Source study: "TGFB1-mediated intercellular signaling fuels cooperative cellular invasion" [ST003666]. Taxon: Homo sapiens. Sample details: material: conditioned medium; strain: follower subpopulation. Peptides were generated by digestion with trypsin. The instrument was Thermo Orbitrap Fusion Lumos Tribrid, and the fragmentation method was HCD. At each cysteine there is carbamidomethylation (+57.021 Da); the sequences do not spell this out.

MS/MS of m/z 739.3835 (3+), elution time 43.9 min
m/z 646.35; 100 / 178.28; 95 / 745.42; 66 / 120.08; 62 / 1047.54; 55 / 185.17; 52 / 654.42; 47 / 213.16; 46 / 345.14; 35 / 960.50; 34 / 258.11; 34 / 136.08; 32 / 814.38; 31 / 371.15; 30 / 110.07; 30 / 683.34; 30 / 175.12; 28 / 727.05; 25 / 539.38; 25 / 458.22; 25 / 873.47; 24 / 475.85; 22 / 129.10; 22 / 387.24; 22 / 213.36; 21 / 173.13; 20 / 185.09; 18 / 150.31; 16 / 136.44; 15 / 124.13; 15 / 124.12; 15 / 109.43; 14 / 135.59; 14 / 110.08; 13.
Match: LSEQVQEELLSSQVTQELR
Assignment confidence: good, 90%
Close rivals: none close
Formula: C93H158N26O36; Monoisotopic mass: 2215.1332 Da; Precursor mass error: -2.0 ppm; Measured neutral mass: 2215.129 Da; Peptide ends: one end was not made by the enzyme; Order not fixed by the main ion series: L1-Q4, V5-E7, E8-L10, T15-L18
Peak labels: 646.35 y5; 745.42 y6; 1047.54 y9; 345.14 int(SEQ); 960.50 y8; 814.38 b7; 175.12 y1; 458.22 b4; 873.47 y7; 173.13 a2